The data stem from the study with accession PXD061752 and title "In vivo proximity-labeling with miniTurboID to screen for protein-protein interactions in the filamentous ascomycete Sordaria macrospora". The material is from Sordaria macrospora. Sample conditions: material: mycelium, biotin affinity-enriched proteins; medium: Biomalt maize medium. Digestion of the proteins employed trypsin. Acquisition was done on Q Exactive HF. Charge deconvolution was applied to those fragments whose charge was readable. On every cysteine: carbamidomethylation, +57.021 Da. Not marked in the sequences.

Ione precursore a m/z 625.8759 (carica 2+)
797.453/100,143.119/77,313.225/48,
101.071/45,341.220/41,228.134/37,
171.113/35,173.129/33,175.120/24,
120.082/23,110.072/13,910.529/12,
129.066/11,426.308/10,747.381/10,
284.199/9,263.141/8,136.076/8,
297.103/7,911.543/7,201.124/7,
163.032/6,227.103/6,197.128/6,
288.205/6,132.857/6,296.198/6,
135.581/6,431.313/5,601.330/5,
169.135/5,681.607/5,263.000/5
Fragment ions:
175.120 y1
288.205 y2
601.330 y5
797.453 y7
910.529 y8
171.113 b2
228.134 b3
341.220 b4
143.119 a2
313.225 a4
169.135 PV-28 internal
197.128 PV internal
227.103 PE internal
284.199 GII internal
Call: AVGIIPVSPEIR
P(correct): 0.99
Modifications: none
Molecular formula: C57H99N15O16
Monoisotopic mass: 1249.7394 Da
Mass error: -1.7 ppm
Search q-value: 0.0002
Protein's organism: Sordaria macrospora